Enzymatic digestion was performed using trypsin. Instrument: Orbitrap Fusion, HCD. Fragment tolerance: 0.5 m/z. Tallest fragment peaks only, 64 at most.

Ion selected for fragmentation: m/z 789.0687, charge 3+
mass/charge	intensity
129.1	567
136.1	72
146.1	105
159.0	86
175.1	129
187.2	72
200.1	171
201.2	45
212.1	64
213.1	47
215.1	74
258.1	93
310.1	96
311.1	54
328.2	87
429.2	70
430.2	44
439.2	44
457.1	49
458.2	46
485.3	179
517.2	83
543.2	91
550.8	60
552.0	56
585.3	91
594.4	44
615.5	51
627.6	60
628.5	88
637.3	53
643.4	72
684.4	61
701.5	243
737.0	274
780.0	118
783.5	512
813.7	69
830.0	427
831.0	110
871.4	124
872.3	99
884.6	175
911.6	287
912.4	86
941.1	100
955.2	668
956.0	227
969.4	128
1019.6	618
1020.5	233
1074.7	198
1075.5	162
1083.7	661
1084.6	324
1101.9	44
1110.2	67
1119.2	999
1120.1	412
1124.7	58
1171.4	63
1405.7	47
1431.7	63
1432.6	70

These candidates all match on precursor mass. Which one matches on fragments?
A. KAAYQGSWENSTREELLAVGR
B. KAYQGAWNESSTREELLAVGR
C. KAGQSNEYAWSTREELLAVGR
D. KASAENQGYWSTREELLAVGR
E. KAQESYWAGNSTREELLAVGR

E
Matches (b and y ions) = 12 for A, 9 for B, 10 for C, 8 for D and 16 for E.

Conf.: 99%
Interpreted peaks:
y1 +R 175.1
y5^2 258.1
y6 +L 628.5
y13^2 701.5
y14^2 +A 737.0
y15^2 +W 830.0
y16^2 +Y 911.6
y17^2 +S 955.2
y17^3 637.3
y18^2 +E 1019.6
y19^2 +Q 1083.7
y20^2 +A 1119.2
b2 +KA 200.1
b3 +Q 328.2
b4 +E 457.1
y2-NH3 215.1
y19-H2O^2 1074.7
y20-H2O^2 1110.2
b3-H2O 310.1
b4-H2O 439.2
a4 429.2
prec-H2O^3 783.5
imm. Y 136.1
imm. W 159.0